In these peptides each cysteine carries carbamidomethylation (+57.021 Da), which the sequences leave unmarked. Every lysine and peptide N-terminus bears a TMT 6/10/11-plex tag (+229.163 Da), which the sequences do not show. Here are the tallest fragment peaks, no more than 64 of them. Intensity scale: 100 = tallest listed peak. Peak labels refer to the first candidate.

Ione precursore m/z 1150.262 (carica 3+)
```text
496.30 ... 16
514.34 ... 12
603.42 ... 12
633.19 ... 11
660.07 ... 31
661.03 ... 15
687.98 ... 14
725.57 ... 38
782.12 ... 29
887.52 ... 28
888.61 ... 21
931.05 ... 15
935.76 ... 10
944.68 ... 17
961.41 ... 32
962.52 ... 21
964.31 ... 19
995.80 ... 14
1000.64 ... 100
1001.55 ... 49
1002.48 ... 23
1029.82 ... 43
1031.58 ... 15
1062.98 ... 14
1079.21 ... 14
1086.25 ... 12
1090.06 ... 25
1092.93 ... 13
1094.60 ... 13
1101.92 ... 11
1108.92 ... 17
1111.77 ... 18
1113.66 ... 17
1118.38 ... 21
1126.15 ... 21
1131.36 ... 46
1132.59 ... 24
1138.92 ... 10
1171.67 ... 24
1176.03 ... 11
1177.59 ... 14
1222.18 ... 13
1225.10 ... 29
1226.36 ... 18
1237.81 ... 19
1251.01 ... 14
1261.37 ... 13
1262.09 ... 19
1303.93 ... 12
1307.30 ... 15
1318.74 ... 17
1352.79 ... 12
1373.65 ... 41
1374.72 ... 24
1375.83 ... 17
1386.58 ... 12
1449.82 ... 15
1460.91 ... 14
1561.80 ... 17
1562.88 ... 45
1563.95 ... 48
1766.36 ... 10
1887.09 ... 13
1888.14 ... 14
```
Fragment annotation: y11 1113.66, y13 +PY 1373.65, y14 +S 1460.91, y15 +T 1561.80, y18 +PDL 1887.09, b7 961.41, b10 +PFI 1318.74, b10++ 660.07, b11 +M 1449.82, b11++ 725.57, b12 +I 1562.88, b15++ +PDL 944.68, b20++ 1225.10, y5-NH3 514.34, b17-H2O++ 1029.82, a9 1177.59, y10 or y19++ 1000.64, b7 13C 962.52, y13 13C 1374.72, b12 13C 1563.95, y18 13C 1888.14
Best hit: GPPYPGYPFIMIPDLTSPYLPN[+0.9840]GSLSPTAR (75%)
Precursor neutral mass: 3447.764 Da

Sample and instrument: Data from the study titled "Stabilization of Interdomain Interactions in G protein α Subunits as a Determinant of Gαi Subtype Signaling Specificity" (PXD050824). The biological source of the sample is Homo sapiens. Digested with trypsin. The instrument in this experiment was Orbitrap Fusion; ions were fragmented by CID. Fragment tolerance: 0.5 m/z.